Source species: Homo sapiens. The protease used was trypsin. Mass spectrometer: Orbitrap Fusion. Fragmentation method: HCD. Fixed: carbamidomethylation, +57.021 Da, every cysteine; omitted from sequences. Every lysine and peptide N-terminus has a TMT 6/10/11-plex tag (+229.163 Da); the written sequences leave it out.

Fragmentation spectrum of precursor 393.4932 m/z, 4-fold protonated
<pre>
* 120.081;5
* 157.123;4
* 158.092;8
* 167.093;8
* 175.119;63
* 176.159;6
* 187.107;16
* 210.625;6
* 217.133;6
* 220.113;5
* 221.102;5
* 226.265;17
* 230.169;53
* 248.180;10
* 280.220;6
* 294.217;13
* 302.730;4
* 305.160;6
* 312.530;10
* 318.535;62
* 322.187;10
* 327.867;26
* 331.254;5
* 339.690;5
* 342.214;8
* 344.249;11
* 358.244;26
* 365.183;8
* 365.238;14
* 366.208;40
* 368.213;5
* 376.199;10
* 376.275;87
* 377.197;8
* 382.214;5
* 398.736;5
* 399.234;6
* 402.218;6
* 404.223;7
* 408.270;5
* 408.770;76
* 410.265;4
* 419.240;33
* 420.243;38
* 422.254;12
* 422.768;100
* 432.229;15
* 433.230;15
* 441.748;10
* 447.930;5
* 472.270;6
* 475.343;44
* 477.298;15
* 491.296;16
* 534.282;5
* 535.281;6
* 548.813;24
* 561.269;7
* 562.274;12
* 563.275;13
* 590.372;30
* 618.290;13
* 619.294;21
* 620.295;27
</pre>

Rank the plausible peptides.
KQEHDVK [very high, 99%]

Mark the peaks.
376.275 y(1)+
475.343 y(2)+
590.372 y(3)+
294.217 b(1)++
358.244 b(2)++
422.768 b(3)++
491.296 b(4)++
327.867 b(4)+++
548.813 b(5)++
366.208 b(5)+++
399.234 b(6)+++
230.169 cleaved tag

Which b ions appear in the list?
b1, b2, b3, b4, b5 and b6.